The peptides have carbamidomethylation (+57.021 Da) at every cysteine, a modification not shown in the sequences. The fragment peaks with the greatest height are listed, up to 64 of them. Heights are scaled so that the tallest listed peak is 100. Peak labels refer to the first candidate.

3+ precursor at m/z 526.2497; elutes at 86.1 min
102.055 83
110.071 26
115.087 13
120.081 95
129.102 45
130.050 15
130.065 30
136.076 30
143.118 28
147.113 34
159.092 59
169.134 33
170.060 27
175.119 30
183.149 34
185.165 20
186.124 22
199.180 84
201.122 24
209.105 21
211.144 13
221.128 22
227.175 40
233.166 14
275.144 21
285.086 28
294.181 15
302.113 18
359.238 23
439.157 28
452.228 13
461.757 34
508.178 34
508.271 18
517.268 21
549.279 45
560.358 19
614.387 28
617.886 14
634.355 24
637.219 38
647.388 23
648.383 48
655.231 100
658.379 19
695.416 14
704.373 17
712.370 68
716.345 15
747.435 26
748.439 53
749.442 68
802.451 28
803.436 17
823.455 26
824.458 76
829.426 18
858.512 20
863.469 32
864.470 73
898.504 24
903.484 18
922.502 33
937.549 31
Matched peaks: 147.113 -> y1 | 294.181 -> y2 | 712.370 -> y6 | 922.502 -> y8 | 461.757 -> y8^2 | 209.105 -> b2 | 439.157 -> b4 | 655.231 -> b6 | 129.102 -> y1-18 | 858.512 -> y8-64 | 517.268 -> y9-18^2 | 508.178 -> b5-18 | 637.219 -> b6-18 | 102.055 -> imm. E | 110.071 -> imm. H | 120.081 -> imm. F
Putative peptide: HADDSEPLSM(ox)LAFK
How sure: high
Mods: oxidation on M10; Elemental formula: C68H105N17O24S; Mass error: +2.1 ppm; Share of listed intensity explained: 33%; Neutral mass: 1575.727 Da

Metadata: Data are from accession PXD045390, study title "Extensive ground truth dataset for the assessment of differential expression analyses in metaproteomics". Digestion: trypsin. Mass spectrometer Orbitrap Exploris 480, fragmentation HCD.